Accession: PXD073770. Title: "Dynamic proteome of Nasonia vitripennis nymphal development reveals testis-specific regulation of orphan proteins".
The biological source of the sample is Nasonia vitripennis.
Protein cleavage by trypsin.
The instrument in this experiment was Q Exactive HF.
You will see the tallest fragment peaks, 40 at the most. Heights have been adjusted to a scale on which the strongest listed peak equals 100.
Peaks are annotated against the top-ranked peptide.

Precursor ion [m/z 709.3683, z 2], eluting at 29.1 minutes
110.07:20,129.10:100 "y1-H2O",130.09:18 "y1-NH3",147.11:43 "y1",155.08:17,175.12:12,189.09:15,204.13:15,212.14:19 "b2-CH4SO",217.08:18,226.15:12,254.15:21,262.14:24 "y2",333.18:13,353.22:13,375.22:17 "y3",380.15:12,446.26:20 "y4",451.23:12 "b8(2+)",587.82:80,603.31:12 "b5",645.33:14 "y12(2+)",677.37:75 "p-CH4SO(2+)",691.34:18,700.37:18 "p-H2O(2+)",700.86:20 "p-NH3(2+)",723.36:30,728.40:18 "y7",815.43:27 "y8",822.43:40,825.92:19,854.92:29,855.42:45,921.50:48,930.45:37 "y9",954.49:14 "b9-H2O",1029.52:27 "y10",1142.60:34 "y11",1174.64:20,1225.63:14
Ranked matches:
1. KM(+15.99)LVDSPNAALDK	99%
Chemical formula: C60H104N16O21S
Theoretical neutral mass: 1416.7283 Da
Precursor mass error: -4.4 ppm
Bonds covered: 11 of 12
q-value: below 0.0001
Source protein: Glutamine synthetase (A0A7M7IQ76)
Position in protein: 4-16